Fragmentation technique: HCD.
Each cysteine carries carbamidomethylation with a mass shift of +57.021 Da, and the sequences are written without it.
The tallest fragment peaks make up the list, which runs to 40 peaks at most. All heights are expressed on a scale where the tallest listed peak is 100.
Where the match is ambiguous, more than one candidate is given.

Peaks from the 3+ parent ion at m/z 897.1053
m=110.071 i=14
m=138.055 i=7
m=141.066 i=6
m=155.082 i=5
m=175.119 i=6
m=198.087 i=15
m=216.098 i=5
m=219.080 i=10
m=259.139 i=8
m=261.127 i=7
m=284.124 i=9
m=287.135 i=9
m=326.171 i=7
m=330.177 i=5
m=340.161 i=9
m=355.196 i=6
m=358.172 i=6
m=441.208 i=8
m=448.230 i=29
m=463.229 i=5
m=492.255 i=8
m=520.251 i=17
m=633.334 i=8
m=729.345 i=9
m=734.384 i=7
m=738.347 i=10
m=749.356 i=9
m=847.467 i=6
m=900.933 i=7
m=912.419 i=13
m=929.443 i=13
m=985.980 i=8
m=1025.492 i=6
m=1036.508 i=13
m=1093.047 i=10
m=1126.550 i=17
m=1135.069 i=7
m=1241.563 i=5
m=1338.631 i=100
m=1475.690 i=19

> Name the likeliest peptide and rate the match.
GTGAAM[Oxidation]LTLGPEVHPDTIYSVDWSR
Assignment confidence: 99%

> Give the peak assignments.
y1+ +R at 175.119; y3+ +WS at 448.230; y6+ +SVD at 749.356; y7+ +Y at 912.419; y9+ +TI at 1126.550; y11+ +PD at 1338.631; y12+ +H at 1475.690; y12++ at 738.347; y15++ +PEV at 900.933; y16++ +G at 929.443; y17++ +L at 985.980; y18++ +T at 1036.508; y19++ +L at 1093.047; b3+ +GTG at 216.098; b4+ +A at 287.135; b5+ +A at 358.172; y12-H2O++ at 729.345; b2-H2O+ at 141.066; b3-H2O+ at 198.087; b5-H2O+ at 340.161; b6-CH4SO+ at 441.208; a4+ at 259.139; a5+ at 330.177; internal-GP at 155.082; internal-AM[Oxidation] at 219.080; internal-M[Oxidation]L at 261.127; internal-GPE at 284.124; internal-PEV at 326.171; internal-PEVH at 463.229; Imm-H at 110.071

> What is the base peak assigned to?
The identity of the m/z 1338.631 peak is y11+: the last 11 residues (PDTIYSVDWSR), charge 1+.